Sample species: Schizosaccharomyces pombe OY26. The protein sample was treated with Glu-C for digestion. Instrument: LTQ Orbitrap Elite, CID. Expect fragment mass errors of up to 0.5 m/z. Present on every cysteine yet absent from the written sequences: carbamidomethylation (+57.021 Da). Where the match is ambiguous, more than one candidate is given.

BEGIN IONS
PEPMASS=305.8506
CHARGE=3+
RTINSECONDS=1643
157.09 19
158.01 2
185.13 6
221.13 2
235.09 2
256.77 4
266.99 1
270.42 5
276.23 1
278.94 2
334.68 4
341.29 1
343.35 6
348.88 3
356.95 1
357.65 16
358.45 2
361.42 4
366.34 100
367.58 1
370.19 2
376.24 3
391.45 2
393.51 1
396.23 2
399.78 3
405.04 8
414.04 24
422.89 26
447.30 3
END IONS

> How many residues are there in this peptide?
It has 9 residues.

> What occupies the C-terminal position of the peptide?
A, alanine.

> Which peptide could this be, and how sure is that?
AIRQAKASA 99%

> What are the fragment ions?
* 366.34 = y7^2+
* 422.89 = y8^2+
* 414.04 = b8^2+ or y8-H2O^2+
* 157.09 = a2
* 357.65 = y7-H2O^2+ or y7-NH3^2+
* 405.04 = b8-H2O^2+
* 185.13 = b2
* 334.68 = b6^2+
* 376.24 = y4
* 447.30 = y5